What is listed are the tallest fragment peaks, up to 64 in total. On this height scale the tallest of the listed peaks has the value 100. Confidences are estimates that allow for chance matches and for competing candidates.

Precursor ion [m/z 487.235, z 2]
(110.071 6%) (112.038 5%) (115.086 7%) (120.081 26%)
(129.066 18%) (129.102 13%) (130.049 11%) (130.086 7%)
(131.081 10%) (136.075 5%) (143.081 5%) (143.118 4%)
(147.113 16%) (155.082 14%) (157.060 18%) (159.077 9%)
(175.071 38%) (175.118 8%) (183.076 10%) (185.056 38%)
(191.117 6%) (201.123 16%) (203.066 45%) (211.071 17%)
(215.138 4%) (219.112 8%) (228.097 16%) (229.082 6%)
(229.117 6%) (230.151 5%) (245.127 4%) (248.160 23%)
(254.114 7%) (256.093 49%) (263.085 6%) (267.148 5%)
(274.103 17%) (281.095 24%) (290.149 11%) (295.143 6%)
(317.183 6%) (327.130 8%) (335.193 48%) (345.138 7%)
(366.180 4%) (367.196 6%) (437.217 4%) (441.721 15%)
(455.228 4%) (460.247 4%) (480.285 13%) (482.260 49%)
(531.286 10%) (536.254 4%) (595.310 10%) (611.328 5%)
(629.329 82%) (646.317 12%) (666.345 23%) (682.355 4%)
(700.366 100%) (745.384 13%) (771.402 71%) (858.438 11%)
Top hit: DSAAFFSTK
How sure: 99%
Modified residues: none; Matched intensity: 70%; Backbone bonds with an ion: 8 of 8; Order taken from the database: none
Annotation:
(110.071 6%)(none) (112.038 5%)(none) (115.086 7%)(internal AA-CO) (120.081 26%)(imm. F)
(129.066 18%)(none) (129.102 13%)(y1-H2O) (130.049 11%)(none) (130.086 7%)(y1-NH3)
(131.081 10%)(internal SA-CO) (136.075 5%)(none) (143.081 5%)(internal AA) (143.118 4%)(none)
(147.113 16%)(y1) (155.082 14%)(none) (157.060 18%)(none) (159.077 9%)(internal SA)
(175.071 38%)(a2) (175.118 8%)(none) (183.076 10%)(none) (185.056 38%)(b2-H2O)
(191.117 6%)(internal AF-CO) (201.123 16%)(none) (203.066 45%)(b2) (211.071 17%)(none)
(215.138 4%)(none) (219.112 8%)(internal AF) (228.097 16%)(none) (229.082 6%)(none)
(229.117 6%)(none) (230.151 5%)(y2-H2O) (245.127 4%)(none) (248.160 23%)(y2)
(254.114 7%)(none) (256.093 49%)(b3-H2O) (263.085 6%)(none) (267.148 5%)(internal FF-CO)
(274.103 17%)(b3) (281.095 24%)(none) (290.149 11%)(internal AAF) (295.143 6%)(internal FF)
(317.183 6%)(y3-H2O) (327.130 8%)(b4-H2O) (335.193 48%)(y3) (345.138 7%)(b4)
(366.180 4%)(internal AFF) (367.196 6%)(none) (437.217 4%)(internal AAFF) (441.721 15%)(none)
(455.228 4%)(none) (460.247 4%)(none) (480.285 13%)(none) (482.260 49%)(y4)
(531.286 10%)(none) (536.254 4%)(none) (595.310 10%)(none) (611.328 5%)(none)
(629.329 82%)(y5) (646.317 12%)(none) (666.345 23%)(none) (682.355 4%)(y6-H2O)
(700.366 100%)(y6) (745.384 13%)(none) (771.402 71%)(y7) (858.438 11%)(y8)

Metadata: Sample details: run type: standard. Fragmentation | HCD. Origin: chemical peptide synthesis.